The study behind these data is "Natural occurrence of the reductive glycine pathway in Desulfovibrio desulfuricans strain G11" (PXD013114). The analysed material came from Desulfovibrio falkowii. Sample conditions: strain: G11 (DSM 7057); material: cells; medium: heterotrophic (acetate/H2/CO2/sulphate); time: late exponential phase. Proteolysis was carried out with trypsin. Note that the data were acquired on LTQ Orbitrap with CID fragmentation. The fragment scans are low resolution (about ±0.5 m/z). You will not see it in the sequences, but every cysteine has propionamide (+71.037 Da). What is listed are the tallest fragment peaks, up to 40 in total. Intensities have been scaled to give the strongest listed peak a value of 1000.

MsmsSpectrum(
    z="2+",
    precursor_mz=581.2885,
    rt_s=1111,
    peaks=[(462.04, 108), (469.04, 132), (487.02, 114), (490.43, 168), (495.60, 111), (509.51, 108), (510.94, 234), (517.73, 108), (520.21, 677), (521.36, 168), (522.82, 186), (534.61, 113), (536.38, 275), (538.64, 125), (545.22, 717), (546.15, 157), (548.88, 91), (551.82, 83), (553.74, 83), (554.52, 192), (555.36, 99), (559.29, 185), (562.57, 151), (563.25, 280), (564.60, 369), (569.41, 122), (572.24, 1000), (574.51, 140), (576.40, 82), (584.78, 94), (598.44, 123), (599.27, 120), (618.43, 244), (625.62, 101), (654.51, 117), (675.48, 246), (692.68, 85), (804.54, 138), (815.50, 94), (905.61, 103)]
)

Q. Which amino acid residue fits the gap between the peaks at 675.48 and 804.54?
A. Measured gap 129.06 versus residue mass 129.04: a match to glutamate (E).

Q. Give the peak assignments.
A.
m/z 572.24: precursor-H2O^2
m/z 675.48: y7
m/z 618.43: y6
m/z 804.54: y8
m/z 905.61: y9
m/z 815.50: b9

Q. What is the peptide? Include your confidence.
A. AGQTEGGVDLSK
Match confidence: very high, 99%

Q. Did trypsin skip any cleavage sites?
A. No site was missed.

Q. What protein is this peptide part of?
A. Riboflavin biosynthesis protein RibBA (ribBA, A0ABQ0E4C9), residues 141 to 152.

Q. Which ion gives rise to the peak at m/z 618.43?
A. m/z 618.43 is y6: the last 6 residues (GVDLSK), charge 1+.